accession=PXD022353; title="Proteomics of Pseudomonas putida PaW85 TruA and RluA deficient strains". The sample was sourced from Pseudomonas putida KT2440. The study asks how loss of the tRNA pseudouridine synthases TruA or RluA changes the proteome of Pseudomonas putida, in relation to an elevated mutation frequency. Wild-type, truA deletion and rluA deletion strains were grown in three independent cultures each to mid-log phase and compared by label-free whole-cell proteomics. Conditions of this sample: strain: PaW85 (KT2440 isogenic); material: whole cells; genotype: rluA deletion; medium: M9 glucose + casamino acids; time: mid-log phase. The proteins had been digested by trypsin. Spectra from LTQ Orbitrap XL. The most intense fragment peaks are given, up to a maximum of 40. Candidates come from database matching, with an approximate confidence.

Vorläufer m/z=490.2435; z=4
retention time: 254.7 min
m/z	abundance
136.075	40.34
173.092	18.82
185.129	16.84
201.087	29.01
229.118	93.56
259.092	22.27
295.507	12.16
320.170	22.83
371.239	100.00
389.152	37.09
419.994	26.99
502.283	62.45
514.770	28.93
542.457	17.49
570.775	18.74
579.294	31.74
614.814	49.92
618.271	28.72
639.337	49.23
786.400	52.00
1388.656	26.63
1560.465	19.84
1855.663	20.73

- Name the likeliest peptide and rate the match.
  {"MEGAVELAEEIFHMPVR": "99%"}

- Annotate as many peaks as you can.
  371.239 y(3) | 502.283 y(4) | 639.337 y(5) | 320.170 y(5) 2+ | 786.400 y(6) | 514.770 y(8) 2+ | 579.294 y(9) 2+ | 614.814 y(10) 2+ | 389.152 b(4) | 570.775 y(9)-NH3 2+ | 173.092 int. AE-CO | 185.129 int. LA | 201.087 int. AE | 229.118 int. VE | 259.092 int. EE

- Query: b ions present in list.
  b4.

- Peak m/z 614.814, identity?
  The peak at m/z 614.814 is assigned to y(10) 2+, which represents the last 10 residues (AEEIFHMPVR), charge 2+.

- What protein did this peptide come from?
  Cell division protein FtsA (ftsA, Q88N72), residues 334 to 350.

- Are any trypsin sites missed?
  Missed cleavages: none.